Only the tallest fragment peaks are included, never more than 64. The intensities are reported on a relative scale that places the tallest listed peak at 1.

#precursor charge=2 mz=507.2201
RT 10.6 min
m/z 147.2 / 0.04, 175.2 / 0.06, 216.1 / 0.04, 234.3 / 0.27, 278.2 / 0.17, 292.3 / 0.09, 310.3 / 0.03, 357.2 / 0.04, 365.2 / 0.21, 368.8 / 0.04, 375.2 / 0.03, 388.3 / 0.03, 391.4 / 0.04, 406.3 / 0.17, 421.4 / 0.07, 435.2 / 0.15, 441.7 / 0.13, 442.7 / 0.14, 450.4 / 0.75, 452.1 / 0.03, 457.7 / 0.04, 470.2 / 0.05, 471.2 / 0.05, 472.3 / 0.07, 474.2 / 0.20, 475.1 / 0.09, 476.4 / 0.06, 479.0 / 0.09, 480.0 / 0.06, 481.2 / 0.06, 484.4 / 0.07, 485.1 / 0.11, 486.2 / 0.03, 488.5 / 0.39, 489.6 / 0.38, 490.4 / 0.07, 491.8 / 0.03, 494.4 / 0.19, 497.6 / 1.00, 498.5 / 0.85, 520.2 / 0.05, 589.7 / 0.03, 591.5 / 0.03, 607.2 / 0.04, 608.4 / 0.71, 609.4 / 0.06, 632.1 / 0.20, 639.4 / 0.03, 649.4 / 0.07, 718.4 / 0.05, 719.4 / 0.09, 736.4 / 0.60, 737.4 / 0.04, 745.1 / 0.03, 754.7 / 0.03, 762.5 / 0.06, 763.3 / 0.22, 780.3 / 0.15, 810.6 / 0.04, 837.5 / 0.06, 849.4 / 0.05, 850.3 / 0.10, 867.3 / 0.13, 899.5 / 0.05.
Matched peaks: 147.2 y1 | 234.3 y2 | 365.2 y3 | 494.4 y4 | 608.4 y5 | 736.4 y6 | 368.8 y6^2 | 899.5 y7 | 450.4 y7^2 | 479.0 y8^2 | 278.2 b3 | 406.3 b4 | 520.2 b5 | 649.4 b6 | 780.3 b7 | 867.3 b8 | 718.4 y6-H2O | 719.4 y6-NH3 | 388.3 b4-H2O | 763.3 b7-NH3 | 849.4 b8-H2O | 850.3 b8-NH3 | 609.4 y5 13C | 737.4 y6 13C
Sequence: GGYQNEMSK 99%
Formula: C41H64N12O16S
Precursor error: -2.7 ppm
Matched intensity: 46%
Bond coverage: 8 of 8
Residues the ladder does not order: none

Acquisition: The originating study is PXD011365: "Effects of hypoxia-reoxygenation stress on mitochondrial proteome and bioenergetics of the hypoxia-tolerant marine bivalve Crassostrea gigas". Species sampled: Magallana gigas. Sample conditions: material: gill mitochondria. The peptides come from proteins digested with trypsin. Fragmentation was carried out by CID. Low-resolution MS/MS; allow 0.5 m/z on fragment masses.